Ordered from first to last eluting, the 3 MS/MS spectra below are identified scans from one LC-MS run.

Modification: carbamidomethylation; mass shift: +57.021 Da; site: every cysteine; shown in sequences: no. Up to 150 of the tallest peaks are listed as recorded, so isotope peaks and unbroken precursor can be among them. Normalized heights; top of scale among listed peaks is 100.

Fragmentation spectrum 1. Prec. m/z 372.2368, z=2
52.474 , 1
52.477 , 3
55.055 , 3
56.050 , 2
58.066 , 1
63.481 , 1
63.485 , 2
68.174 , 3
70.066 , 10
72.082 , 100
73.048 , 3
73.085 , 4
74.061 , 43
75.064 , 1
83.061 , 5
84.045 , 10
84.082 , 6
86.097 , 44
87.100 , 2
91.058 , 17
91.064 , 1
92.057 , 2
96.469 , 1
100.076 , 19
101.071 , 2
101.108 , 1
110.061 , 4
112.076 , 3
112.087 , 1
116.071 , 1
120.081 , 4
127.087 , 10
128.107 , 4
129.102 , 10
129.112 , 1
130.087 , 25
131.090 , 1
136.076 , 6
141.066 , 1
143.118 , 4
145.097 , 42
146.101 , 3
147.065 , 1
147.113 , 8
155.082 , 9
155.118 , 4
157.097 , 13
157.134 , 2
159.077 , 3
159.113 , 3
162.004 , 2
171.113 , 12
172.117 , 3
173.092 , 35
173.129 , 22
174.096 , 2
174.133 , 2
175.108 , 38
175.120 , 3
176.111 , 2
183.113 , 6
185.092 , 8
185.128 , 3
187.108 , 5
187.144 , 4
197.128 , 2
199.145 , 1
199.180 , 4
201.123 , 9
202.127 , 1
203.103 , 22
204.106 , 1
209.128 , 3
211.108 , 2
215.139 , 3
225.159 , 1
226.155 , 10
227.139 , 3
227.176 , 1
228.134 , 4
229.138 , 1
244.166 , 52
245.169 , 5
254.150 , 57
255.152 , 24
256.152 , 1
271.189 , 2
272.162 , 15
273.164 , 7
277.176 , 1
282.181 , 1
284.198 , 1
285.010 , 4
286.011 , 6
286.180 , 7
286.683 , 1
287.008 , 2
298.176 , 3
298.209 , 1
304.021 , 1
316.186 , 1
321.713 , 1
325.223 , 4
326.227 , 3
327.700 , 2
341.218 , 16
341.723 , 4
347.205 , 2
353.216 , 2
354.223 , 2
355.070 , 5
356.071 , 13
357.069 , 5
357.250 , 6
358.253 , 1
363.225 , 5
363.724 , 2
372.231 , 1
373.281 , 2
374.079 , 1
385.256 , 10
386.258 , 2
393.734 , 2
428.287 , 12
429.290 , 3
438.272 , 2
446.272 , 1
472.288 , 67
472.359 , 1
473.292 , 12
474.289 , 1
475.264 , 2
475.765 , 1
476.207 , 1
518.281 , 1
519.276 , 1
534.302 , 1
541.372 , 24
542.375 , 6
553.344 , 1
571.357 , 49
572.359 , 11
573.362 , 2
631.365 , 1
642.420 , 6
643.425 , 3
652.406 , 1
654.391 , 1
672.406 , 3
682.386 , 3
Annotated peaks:
244.17 → y2
86.10 → immonium L/I
74.06 → a1
175.11 → a2
130.09 → y1-NH3
541.37 → y5
203.10 → b2
428.29 → y4
70.07 → immonium P
226.16 → y2-H2O
129.10 → y1-H2O
185.09 → b2-H2O
147.11 → y1
642.42 → y6
357.25 → y3
542.38 → y5 isotope
84.08 → immonium K-NH3
245.17 → y2 isotope
298.18 → b3-H2O
227.14 → y2-NH3
429.29 → y4 isotope
643.43 → y6 isotope
176.11 → a2 isotope
87.10 → immonium L/I isotope
271.19 → y5++
204.11 → b2 isotope
282.18 → internal ALP
321.71 → y6++
131.09 → y1-NH3 isotope
316.19 → b3
358.25 → y3 isotope
75.06 → a1 isotope
101.11 → immonium K
Sequence: TTLALPK
Confidence in the match: 0.99
Molecular formula: C34H62N8O10
Mass error: +0.2 ppm
Bond coverage: 6 of 6
Order not shown by the fragments: none

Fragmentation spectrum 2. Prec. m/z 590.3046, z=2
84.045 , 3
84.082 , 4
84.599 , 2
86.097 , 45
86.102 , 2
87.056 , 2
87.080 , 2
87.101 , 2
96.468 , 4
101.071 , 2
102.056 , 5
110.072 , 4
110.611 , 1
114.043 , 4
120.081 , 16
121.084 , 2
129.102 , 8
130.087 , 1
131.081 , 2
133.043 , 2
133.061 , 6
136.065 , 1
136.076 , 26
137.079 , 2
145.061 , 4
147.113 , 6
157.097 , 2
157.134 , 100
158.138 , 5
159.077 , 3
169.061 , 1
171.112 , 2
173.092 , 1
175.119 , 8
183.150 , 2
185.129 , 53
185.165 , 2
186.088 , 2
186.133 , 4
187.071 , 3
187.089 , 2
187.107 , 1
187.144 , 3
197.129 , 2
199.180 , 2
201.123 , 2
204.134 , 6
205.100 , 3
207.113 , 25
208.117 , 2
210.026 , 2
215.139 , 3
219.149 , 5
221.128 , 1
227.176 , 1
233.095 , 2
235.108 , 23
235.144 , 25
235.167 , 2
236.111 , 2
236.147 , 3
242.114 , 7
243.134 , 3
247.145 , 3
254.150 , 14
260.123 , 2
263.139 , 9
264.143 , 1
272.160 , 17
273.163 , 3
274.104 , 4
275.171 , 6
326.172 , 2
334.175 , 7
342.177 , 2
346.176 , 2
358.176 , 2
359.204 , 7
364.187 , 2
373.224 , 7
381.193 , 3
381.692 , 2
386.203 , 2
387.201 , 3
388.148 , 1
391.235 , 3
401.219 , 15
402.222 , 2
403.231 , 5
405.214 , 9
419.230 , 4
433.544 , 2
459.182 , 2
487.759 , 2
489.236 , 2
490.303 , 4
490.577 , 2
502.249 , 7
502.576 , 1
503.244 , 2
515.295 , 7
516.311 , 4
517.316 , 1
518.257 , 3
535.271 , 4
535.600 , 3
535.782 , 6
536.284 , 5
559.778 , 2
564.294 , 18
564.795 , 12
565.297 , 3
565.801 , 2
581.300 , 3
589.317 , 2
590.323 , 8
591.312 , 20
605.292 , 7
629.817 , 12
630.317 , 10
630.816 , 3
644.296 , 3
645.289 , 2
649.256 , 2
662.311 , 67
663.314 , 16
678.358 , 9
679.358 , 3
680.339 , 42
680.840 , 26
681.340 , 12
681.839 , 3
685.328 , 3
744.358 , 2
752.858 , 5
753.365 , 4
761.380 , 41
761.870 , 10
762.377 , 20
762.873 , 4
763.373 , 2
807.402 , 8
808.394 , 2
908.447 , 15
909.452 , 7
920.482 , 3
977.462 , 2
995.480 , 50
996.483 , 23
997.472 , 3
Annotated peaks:
157.13 → a2
662.31 → y7
185.13 → b2
995.48 → y10
86.10 → immonium L/I
761.38 → y8
207.11 → internal SF-CO
235.11 → internal SF
996.48 → y10 isotope
762.38 → y8 isotope
272.16 → b3
120.08 → immonium F
663.31 → y7 isotope
401.22 → b4-H2O
908.45 → y9
254.15 → b3-H2O
129.10 → y1-H2O
605.29 → y6
334.18 → internal SFV
909.45 → y9 isotope
275.17 → y3
147.11 → y1
204.13 → y2
403.23 → y4
158.14 → a2 isotope
219.15 → internal FV-CO
186.13 → b2 isotope
84.08 → immonium K-NH3
419.23 → b4
145.06 → internal GS
84.05 → immonium Q-NH3
381.19 → y8++
518.26 → y5
273.16 → b3 isotope
581.30 → precursor-H2O++
644.30 → y7-H2O
247.15 → internal FV
391.24 → a4
201.12 → internal IS
101.07 → immonium Q
386.20 → y4-NH3
977.46 → y10-H2O
157.10 → internal VG
208.12 → internal SF-CO isotope
402.22 → b4-H2O isotope
236.11 → internal SF isotope
489.24 → y10-H2O++
645.29 → y7-NH3
744.36 → y8-NH3
381.69 → y8++ isotope
121.08 → immonium F isotope
388.15 → internal GSDQ
187.11 → y2-NH3
130.09 → y1-NH3
Sequence: AISFVGSDQAGK
Confidence in the match: 0.99
Molecular formula: C51H82N14O18
Mass error: +1.3 ppm
Bond coverage: 10 of 11
Species: Pristionchus pacificus
Order not shown by the fragments: A1-I2

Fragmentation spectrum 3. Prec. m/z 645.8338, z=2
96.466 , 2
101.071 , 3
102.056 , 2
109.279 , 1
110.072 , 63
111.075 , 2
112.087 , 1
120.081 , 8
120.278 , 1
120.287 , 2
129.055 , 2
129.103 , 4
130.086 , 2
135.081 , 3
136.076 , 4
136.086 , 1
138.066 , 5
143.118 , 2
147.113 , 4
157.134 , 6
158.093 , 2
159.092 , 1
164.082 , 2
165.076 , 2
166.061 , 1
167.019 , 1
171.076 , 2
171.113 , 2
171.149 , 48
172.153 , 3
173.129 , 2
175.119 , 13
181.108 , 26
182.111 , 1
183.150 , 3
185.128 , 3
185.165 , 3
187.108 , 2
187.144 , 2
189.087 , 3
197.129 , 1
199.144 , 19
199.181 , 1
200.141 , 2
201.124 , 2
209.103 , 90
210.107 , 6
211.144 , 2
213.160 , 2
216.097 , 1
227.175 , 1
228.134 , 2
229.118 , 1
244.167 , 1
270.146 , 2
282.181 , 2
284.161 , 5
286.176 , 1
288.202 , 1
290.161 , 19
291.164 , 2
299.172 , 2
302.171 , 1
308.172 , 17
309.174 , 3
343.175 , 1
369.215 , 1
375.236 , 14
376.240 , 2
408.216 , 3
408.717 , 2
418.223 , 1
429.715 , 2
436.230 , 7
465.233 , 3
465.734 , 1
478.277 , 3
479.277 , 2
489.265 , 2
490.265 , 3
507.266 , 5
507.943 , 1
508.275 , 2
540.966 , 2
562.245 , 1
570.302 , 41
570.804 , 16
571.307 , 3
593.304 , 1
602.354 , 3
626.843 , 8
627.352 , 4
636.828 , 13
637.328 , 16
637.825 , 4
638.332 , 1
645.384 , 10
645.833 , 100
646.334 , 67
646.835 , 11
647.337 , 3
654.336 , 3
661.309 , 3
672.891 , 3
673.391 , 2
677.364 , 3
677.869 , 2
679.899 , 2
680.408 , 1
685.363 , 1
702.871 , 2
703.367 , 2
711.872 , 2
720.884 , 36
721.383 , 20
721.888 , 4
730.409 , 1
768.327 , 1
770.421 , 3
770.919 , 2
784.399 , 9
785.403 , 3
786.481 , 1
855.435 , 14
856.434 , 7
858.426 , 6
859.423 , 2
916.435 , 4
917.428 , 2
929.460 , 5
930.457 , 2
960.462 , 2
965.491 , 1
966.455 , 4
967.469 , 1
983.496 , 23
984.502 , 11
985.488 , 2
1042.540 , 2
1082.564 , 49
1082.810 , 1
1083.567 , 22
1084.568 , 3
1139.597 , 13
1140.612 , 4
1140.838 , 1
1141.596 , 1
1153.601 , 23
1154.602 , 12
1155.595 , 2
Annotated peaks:
645.83 → precursor++
209.10 → b2
646.33 → precursor++ isotope
110.07 → immonium H
1082.56 → y9
181.11 → a2
1153.60 → y10
983.50 → y8
1083.57 → y9 isotope
290.16 → b3-H2O
308.17 → b3
637.33 → y5
855.44 → y7
375.24 → y3
175.12 → y1
636.83 → precursor-H2O++
1154.60 → y10 isotope
984.50 → y8 isotope
646.84 → precursor++ 2nd isotope
784.40 → y6
120.08 → immonium F
436.23 → b4
856.43 → y7 isotope
210.11 → b2 isotope
507.27 → b5
916.44 → b8
101.07 → immonium Q
785.40 → y6 isotope
1084.57 → y9 2nd isotope
490.27 → y4
647.34 → precursor++ 3rd isotope
309.17 → b3 isotope
654.34 → b6
200.14 → internal VQ-CO
143.12 → internal AV-CO
173.13 → internal SL-CO
201.12 → internal SL
111.08 → immonium H isotope
228.13 → internal VQ
291.16 → b3-H2O isotope
171.11 → internal AV
158.09 → y1-NH3
376.24 → y3 isotope
299.17 → internal AVQ
288.20 → y2
418.22 → b4-H2O
965.49 → y8-H2O
112.09 → immonium R-NH3
182.11 → a2 isotope
638.33 → y5 isotope
Sequence: HAVQAFFDSLR
Confidence in the match: 0.99
Molecular formula: C59H87N17O16
Mass error: +1.1 ppm
Bond coverage: 10 of 10
Species: Pristionchus pacificus
Order not shown by the fragments: none

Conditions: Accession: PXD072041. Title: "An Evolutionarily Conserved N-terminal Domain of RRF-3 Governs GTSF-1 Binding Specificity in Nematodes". The study covers Caenorhabditis briggsae and Pristionchus pacificus. Sample conditions: material: whole animals (gravid adults); genotype: wild type; treatment: IgG control (rabbit IgG); time: adult; extract: immunoprecipitation. Protease: trypsin. Fragmentation was carried out by HCD, with Q Exactive Plus as the instrument.